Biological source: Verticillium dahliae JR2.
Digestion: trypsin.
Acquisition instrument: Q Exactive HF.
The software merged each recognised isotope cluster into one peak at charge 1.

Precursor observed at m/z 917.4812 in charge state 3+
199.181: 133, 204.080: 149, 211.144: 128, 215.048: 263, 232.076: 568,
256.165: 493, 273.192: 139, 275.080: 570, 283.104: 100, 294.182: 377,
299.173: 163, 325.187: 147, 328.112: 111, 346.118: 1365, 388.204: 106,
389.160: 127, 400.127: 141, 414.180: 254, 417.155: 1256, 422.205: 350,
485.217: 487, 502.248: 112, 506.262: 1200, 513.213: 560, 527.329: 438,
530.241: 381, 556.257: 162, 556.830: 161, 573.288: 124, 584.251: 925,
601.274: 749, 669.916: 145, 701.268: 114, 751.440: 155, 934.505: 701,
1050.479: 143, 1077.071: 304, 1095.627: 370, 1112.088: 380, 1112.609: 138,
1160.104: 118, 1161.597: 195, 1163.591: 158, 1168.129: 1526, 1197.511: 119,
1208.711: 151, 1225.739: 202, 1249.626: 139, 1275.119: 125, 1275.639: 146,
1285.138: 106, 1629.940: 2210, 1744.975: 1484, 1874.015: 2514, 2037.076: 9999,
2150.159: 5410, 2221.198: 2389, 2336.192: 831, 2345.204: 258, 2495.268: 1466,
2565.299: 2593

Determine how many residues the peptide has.
25 amino acid residues.

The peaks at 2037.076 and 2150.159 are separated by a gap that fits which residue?
Measured gap 113.083 versus residue mass 113.084: a match to leucine or isoleucine (L/I).

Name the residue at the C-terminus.
Arginine (R).

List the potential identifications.
AIAC(cam)NAIYEDQYLLGTSLARPAIAR
Est. probability: 0.99
Next best: n/a

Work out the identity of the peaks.
2037.076 (y18) | 2150.159 (y19) | 1874.015 (y17) | 2221.198 (y20) | 1629.940 (y15) | 1168.129 (y21²⁺) | 1744.975 (y16) | 2495.268 (y22) | 346.118 (AC(cam)N internal) | 417.155 (AC(cam)NA internal) | 584.251 (b6-NH3) | 601.274 (b6) | 275.080 (C(cam)N internal) | 232.076 (AC(cam) internal) | 513.213 (b5-NH3) | 256.165 (b3) | 527.329 (y5) | 530.241 (b5) | 1095.627 (y11-NH3) | 1225.739 (y12) | 299.173 (NAI internal) | 556.830 (y11²⁺) | 751.440 (y14²⁺) | 1208.711 (y12-NH3) | 204.080 (AC(cam)-CO internal) | 669.916 (y13²⁺)

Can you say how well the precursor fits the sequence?
That is an error of -0.1 ppm, since the calculated m/z is 917.4813.

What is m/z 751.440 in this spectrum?
mz=751.440; ion=y14²⁺; description=the last 14 residues (YLLGTSLARPAIAR), charge 2+